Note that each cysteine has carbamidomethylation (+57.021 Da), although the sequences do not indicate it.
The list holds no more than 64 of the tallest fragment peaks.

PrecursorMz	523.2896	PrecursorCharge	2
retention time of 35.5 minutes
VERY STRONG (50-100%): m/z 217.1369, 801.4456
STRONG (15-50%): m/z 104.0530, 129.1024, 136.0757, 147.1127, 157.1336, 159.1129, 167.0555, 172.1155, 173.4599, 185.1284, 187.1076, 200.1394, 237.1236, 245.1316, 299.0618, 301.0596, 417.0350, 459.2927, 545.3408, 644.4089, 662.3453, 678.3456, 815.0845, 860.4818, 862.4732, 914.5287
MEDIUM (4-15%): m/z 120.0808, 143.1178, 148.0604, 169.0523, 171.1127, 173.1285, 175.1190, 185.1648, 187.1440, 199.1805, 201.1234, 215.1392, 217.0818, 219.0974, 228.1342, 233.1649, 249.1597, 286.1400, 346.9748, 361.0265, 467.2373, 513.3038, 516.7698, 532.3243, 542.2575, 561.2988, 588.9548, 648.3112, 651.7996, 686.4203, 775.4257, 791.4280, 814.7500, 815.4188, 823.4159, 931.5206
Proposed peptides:
1. MIDNLGAAIK, probability 99%
Modified residues: none; Formula: C45H80N12O14S; Monoisotopic mass: 1044.5638 Da; Mass error: +0.8 ppm; Stretches of unproven order: N4-L5, G6-I9
Peaks accounted for: 147.1127: y1, 459.2927: y5, 686.4203: y7, 801.4456: y8, 914.5287: y9, 245.1316: b2, 129.1024: y1-H2O, 217.1369: a2, 104.0530: immonium M

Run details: Protease for the digest: trypsin. Instrument and fragmentation method: Orbitrap Fusion, HCD.